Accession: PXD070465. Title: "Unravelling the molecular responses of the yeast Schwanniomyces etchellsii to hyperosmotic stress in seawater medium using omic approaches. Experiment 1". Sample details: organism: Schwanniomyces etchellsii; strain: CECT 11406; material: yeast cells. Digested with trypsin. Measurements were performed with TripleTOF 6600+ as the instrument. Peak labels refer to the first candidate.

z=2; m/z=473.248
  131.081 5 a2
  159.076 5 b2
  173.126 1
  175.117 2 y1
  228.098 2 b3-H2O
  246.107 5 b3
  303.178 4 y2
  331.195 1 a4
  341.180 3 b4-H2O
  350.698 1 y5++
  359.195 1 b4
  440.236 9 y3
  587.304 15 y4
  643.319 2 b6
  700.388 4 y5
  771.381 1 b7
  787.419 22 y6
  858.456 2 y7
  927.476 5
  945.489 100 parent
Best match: SASLFHQR [very high]
Mods: none; Formula: C41H64N14O12; Matched intensity: 97%; Cleavages seen: 7 of 7; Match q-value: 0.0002